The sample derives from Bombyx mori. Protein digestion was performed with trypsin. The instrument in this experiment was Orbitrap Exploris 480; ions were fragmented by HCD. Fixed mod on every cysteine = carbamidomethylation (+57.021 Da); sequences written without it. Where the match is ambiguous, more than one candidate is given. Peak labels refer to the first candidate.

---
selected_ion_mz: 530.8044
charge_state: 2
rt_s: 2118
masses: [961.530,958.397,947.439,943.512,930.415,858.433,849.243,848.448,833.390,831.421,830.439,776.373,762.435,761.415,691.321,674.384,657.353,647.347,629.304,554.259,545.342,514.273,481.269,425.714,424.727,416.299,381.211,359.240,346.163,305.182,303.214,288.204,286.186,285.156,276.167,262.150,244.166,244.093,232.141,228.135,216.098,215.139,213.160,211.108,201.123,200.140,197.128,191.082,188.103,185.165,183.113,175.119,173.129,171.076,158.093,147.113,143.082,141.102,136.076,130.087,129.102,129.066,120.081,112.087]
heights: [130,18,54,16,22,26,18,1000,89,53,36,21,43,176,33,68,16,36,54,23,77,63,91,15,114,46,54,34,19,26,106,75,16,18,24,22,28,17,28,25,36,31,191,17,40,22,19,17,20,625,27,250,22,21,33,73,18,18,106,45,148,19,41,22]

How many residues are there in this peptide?
9 amino acid residues.

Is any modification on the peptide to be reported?
No, none.

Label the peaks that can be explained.
175.119 [y1], 303.214 [y2], 416.299 [y3], 545.342 [y4], 674.384 [y5], 761.415 [y6], 381.211 [y6(2+)], 848.448 [y7], 424.727 [y7(2+)], 961.530 [y8], 481.269 [y8(2+)], 213.160 [b2], 158.093 [y1-NH3], 286.186 [y2-NH3], 657.353 [y5-NH3], 830.439 [y7-H2O], 831.421 [y7-NH3], 185.165 [a2], 173.129 [internal-LS-CO], 183.113 [internal-LS-H2O], 201.123 [internal-LS], 112.087 [imm R-NH3]

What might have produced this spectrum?
VLSSEELKR 99%
Likely also present: INGFDTHTR (2+, m/z 530.76): 228.135 [b2], 276.167 [y2], 285.156 [b3], 514.273 [y4], 629.304 [y5], 776.373 [y6], 833.390 [y7], 947.439 [y8]